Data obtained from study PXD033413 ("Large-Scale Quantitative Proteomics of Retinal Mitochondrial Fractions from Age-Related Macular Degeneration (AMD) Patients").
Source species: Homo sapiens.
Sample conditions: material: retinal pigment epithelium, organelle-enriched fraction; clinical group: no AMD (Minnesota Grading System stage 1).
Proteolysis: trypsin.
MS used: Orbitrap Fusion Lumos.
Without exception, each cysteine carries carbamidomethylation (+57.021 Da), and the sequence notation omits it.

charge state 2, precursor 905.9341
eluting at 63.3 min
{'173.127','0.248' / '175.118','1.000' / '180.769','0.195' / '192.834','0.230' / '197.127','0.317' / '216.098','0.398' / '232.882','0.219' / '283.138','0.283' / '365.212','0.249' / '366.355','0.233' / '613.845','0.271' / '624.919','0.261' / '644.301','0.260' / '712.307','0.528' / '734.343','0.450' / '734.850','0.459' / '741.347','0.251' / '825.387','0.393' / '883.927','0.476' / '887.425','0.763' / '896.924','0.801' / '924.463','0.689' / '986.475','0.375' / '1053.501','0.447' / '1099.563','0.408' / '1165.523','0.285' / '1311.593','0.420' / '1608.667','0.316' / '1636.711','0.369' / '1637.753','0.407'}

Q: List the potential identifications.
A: LTEREEEVITCFER
Conf.: high, 99%

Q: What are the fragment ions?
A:
- 175.118: y1
- 197.127: b2-H2O
- 712.307: y5
- 734.343: y11²⁺
- 734.850: y11²⁺ isotope
- 741.347: b6-NH3
- 825.387: y6
- 887.425: b7
- 896.924: p-H2O²⁺
- 924.463: y7
- 986.475: b8
- 1053.501: y8
- 1099.563: b9
- 1165.523: y9-NH3
- 1311.593: y10

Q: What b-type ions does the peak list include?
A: b7, b8 and b9.

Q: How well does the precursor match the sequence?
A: Error in ppm: -1.7 (calculated m/z 905.9356).

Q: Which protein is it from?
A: Tetratricopeptide repeat protein 7A (TTC7A, Q9ULT0), residues 189 to 202.

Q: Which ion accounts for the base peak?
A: The ion y1 gives the peak at m/z 175.118; it corresponds to the last residue (R), charge 1+.